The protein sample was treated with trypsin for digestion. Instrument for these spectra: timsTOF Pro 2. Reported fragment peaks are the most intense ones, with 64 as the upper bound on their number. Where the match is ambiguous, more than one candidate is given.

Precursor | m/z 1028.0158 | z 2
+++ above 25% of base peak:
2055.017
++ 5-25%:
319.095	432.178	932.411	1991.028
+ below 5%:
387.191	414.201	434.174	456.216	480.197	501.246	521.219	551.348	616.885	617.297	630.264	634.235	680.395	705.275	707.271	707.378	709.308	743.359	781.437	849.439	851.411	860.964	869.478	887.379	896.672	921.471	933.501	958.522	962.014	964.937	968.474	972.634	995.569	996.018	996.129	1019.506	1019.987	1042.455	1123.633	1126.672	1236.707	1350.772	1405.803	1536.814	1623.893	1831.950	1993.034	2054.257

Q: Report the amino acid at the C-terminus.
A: Lysine, symbol K.

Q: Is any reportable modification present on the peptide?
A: Yes, the peptide is modified: acetylation on the N-terminus and oxidation on M1.

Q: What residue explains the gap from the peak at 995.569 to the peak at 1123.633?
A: The gap amounts to 128.064; the matching residue is glutamine (Q) at residue mass 128.059.

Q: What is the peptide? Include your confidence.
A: [Acetyl]-M[Oxidation]ELSDANLQTLTEYLKK 99%

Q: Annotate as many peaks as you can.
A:
319.095	b_2
432.178	b_3
551.348	y_4
634.235	b_5
680.395	y_5
705.275	b_6
781.437	y_6
932.411	b_8
933.501	y_16++
995.569	y_8
996.018	prec-CH4SO++
1019.506	prec-NH3++
1042.455	b_9-H2O
1123.633	y_9
1236.707	y_10
1350.772	y_11
1536.814	y_13
2055.017	prec

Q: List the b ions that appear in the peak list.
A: b2, b3, b5, b6 and b8.